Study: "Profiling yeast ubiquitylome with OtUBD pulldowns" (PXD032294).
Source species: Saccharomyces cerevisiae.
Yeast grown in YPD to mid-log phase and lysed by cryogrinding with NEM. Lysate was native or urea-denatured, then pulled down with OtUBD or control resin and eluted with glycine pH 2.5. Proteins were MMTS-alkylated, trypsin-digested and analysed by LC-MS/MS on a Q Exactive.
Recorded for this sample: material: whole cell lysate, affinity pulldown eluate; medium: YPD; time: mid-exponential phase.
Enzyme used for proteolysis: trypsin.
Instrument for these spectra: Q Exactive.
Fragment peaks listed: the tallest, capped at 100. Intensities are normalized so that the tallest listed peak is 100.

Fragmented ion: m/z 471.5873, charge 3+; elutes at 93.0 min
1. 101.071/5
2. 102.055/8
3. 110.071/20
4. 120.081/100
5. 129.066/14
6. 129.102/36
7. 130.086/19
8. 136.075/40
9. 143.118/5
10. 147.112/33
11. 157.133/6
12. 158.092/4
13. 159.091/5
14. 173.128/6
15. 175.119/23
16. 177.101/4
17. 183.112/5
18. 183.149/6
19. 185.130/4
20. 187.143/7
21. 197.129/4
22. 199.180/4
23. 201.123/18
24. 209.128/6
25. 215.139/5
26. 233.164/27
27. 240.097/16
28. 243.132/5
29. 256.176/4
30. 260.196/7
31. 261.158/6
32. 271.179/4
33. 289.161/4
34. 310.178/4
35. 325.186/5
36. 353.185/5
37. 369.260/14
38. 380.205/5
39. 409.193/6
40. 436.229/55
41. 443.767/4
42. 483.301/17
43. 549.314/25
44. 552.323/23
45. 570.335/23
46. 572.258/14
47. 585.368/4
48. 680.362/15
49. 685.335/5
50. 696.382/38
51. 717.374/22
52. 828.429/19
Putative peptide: RVINSM[+15.9949]FIFNR (0.99)
PTMs: oxidation on M6 | Chemical formula: C63H101N19O16S | Error: +0.4 ppm | Order not fixed by the main ion series: R1-V2
What each peak is:
b2-NH3++	120.08
y1-NH3+	158.09
y1+	175.12
FI-CO internal	233.16
b2+	256.18
FI internal	261.16
y2+	289.16
b3+	369.26
y3+	436.23
b4+	483.30
y4+	549.31
b5-H2O+	552.32
b5+	570.34
y5+	696.38
b6+	717.37